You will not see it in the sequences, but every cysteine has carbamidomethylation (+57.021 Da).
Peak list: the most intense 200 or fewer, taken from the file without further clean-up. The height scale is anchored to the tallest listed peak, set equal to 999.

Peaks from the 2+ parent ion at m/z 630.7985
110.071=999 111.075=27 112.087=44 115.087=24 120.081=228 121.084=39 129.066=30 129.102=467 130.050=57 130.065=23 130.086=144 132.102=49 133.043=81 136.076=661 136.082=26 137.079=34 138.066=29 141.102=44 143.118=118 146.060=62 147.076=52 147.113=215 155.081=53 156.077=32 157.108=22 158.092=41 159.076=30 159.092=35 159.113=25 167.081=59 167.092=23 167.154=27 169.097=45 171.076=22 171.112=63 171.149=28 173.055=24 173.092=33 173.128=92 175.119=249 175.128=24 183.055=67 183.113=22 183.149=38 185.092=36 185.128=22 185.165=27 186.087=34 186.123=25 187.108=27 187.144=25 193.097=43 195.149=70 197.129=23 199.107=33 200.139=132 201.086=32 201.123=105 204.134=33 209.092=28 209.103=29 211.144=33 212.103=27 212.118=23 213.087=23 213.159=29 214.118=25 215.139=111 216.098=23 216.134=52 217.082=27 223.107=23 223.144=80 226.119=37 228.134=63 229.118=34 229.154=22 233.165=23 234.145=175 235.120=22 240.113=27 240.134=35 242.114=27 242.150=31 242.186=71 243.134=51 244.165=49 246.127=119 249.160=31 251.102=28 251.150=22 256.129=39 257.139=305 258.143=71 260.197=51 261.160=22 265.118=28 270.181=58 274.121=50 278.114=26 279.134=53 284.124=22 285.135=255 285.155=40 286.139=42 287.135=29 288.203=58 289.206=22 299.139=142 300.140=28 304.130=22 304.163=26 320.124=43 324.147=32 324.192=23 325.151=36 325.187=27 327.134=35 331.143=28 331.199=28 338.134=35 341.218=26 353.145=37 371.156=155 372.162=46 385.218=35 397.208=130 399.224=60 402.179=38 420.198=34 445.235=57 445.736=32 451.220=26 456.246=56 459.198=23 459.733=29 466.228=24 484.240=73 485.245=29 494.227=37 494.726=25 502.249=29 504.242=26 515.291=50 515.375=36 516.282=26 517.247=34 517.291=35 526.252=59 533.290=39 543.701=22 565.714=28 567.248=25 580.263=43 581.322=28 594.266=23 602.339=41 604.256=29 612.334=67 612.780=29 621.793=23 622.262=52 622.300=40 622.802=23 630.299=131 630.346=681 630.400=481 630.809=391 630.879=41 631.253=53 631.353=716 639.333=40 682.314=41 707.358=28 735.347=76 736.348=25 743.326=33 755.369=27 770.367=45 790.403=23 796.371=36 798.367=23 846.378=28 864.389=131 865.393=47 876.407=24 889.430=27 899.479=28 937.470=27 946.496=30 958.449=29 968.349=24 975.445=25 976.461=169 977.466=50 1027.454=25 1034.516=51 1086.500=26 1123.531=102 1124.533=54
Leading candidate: HFSSYLEYSK
Est. probability: 99%
Modifications: none | Elemental formula: C59H81N13O18 | Calculated monoisotopic mass: 1259.5823 Da | Precursor mass error: +0.2 ppm | Explained intensity: 37% | Backbone bonds with an ion: 9 of 9 | Observed mass: 1259.582 Da | Cleavage: one end was not made by the enzyme
Annotated peaks: {"110.07": "H immonium", "111.08": "H immonium 13C", "120.08": "F immonium", "121.08": "F immonium 13C", "129.10": "y1-H2O", "130.09": "y1-NH3", "136.08": "Y immonium", "137.08": "Y immonium 13C", "147.11": "y1", "215.14": "int(LE-CO)", "216.13": "y2-H2O", "223.11": "int(SY-CO)", "234.15": "y2", "243.13": "int(LE)", "251.10": "int(SY)", "257.14": "a2", "258.14": "a2 13C", "285.14": "b2", "286.14": "b2 13C", "320.12": "int(SSY-H2O)", "338.13": "int(SSY)", "397.21": "y3", "451.22": "int(SSYL)", "459.20": "b4", "526.25": "y4", "594.27": "a5", "604.26": "b5-H2O", "621.79": "prec-H2O 2+", "622.26": "b5", "639.33": "y5", "735.35": "b6", "736.35": "b6 13C", "846.38": "b7-H2O", "864.39": "b7", "865.39": "b7 13C", "889.43": "y7", "958.45": "y8-H2O", "976.46": "y8", "977.47": "y8 13C", "1027.45": "b8", "1123.53": "y9", "1124.53": "y9 13C"}

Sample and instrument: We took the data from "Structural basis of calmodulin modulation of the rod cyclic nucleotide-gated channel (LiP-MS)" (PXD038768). Sample from Bos taurus. Rod outer segments in LiP buffer, calmodulin titration, 5 min proteinase K or water, boiled, deoxycholate, TCEP/iodoacetamide, trypsin/Lys-C, C18 cleanup; Easy-nLC 1200 C18 120 min gradient, Orbitrap Exploris 480, 41-window DIA; pooled DDA for library. Experimental condition: material: rod outer segment membranes. Protease: trypsin. Mass spectrometer: Orbitrap Exploris 480. Fragmentation method: HCD.